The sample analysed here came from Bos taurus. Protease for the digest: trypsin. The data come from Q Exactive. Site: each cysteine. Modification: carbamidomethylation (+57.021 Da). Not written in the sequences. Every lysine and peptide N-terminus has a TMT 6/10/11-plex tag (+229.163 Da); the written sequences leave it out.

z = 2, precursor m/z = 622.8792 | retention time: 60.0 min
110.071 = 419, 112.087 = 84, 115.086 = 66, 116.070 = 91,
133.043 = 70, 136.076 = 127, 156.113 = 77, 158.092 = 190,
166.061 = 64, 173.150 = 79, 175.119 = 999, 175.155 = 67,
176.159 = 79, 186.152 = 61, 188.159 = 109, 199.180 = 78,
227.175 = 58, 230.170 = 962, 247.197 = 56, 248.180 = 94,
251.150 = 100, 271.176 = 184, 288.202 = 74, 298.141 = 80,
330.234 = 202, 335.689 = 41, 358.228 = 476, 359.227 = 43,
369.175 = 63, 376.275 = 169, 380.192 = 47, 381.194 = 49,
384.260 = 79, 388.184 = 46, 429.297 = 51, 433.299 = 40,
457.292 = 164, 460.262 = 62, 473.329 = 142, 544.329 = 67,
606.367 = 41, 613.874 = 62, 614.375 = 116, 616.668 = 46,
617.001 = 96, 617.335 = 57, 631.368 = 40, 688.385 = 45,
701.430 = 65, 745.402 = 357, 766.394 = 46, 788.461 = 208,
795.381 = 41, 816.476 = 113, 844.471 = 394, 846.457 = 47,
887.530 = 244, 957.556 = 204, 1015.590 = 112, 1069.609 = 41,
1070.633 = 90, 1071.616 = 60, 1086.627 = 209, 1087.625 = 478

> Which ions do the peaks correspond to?
175.119 [y1+ +R]; 288.202 [y2+ +L]; 701.430 [y7+]; 788.461 [y8+ +S]; 887.530 [y9+ +V]; 358.228 [b1+ +Q]; 457.292 [b2+ +V]; 544.329 [b3+ +S]; 688.385 [b5+ +SG]; 745.402 [b6+ +G]; 844.471 [b7+ +V]; 957.556 [b8+ +L]; 1070.633 [b9+ +L]; 158.092 [y1-NH3+]; 271.176 [y2-NH3+]; 384.260 [y3-NH3+]; 330.234 [a1+]; 429.297 [a2+]; 816.476 [a7+]; 613.874 [precursor-H2O++]; 199.180 [int(LL-CO)]; 227.175 [int(LL)]; 112.087 [R-NH3 immonium]; 230.170 [intact tag]

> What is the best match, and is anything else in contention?
1. QVSSGGVLLR - 99%

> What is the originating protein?
C1QC protein (C1QC, Q1RMH5), residues 230 to 239.